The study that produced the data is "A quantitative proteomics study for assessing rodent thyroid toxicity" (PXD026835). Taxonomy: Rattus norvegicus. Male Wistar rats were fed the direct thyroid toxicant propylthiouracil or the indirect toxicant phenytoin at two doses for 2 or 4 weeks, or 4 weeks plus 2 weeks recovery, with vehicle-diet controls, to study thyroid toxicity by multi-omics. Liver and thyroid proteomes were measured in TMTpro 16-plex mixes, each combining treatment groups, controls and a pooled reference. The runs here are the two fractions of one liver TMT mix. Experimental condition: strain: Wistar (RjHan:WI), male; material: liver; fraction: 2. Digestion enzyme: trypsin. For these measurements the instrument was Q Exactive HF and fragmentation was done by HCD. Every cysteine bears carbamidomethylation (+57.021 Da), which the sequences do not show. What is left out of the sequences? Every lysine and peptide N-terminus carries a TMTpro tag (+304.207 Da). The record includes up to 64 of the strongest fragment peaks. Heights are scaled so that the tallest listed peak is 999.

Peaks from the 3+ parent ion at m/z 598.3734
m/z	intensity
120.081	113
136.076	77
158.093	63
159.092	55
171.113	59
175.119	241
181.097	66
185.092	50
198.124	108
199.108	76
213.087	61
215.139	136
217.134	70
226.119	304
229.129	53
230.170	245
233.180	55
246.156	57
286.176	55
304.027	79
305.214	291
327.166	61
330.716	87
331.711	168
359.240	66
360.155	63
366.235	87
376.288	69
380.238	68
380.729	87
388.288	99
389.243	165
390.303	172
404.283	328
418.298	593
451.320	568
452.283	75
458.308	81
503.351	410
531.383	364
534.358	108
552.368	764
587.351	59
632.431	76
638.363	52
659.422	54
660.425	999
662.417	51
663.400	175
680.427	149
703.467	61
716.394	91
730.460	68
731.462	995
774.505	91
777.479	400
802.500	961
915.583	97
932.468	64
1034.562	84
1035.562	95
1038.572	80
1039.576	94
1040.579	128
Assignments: [(451.320, "y1"), (552.368, "y2"), (680.427, "y3"), (777.479, "y4"), (389.243, "y4^2"), (418.298, "b1"), (531.383, "b2"), (660.425, "b3"), (731.462, "b4"), (802.500, "b5"), (915.583, "b6"), (534.358, "y2-H2O"), (662.417, "y3-H2O"), (663.400, "y3-NH3"), (331.711, "y3-H2O^2"), (380.238, "y4-H2O^2"), (380.729, "y4-NH3^2"), (390.303, "a1"), (632.431, "a3"), (703.467, "a4"), (774.505, "a5"), (171.113, "internal-TP-CO"), (181.097, "internal-TP-H2O"), (198.124, "internal-PQ-CO"), (199.108, "internal-TP"), (215.139, "internal-IT"), (226.119, "internal-PQ"), (286.176, "internal-AIT"), (327.166, "internal-TPQ"), (305.214, "cleaved tag")]
Ranked matches: {"LLEAAITPQTK": 0.99}
PTMs: only the fixed ones
Precursor mass error: +1.6 ppm
Share of listed intensity explained: 71%
Bond coverage: 10 of 10
Protein: Cystathionine gamma-lyase (Cth, P18757)
Location: 141-151
Protein's organism: Rattus norvegicus
Order not shown by the fragments: none